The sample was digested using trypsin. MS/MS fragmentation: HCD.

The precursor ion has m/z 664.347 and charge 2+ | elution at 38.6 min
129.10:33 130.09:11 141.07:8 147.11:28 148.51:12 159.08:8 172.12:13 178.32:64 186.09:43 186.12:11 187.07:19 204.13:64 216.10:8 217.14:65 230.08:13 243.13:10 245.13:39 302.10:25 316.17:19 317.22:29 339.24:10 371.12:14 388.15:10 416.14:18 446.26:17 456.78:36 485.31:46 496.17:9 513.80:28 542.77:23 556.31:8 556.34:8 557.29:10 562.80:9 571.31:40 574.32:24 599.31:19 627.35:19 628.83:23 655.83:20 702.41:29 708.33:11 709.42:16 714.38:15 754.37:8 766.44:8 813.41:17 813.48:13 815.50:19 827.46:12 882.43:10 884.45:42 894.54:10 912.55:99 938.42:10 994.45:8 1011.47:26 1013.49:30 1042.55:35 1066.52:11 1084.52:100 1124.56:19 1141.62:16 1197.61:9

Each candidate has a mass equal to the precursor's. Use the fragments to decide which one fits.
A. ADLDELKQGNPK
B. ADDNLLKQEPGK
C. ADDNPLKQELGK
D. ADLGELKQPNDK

The peptide is ADDNPLKQELGK (C). Matched b and y ions stand at 7 for A, 12 for B, 20 for C and 6 for D.

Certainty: firm, 99%
Marked peaks: 912.55 [y(8)], 204.13 [y(2)], 571.31 [y(10)++], 456.78 [y(8)++], 129.10 [y(1)-H2O], 702.41 [y(6)], 317.22 [y(3)], 147.11 [y(1)], 513.80 [y(9)++], 1011.47 [b(9)], 302.10 [b(3)], 574.32 [y(5)], 628.83 [y(11)++], 655.83 [parent-NH3++], 815.50 [y(7)], 1124.56 [b(10)], 187.07 [b(2)], 416.14 [b(4)], 446.26 [y(4)], 1141.62 [y(10)], 709.42 [internal-PLKQEL], 230.08 [internal-DN], 186.12 [y(2)-H2O], 130.09 [y(1)-NH3], 557.29 [y(5)-NH3], 339.24 [internal-PLK], 388.15 [a(4)], 894.54 [y(8)-H2O], 882.43 [b(8)], 243.13 [internal-EL], 496.17 [b(5)-NH3], 562.80 [y(10)-NH3++], 556.31 [y(5)-H2O], 754.37 [b(7)], 994.45 [b(9)-NH3], 159.08 [a(2)]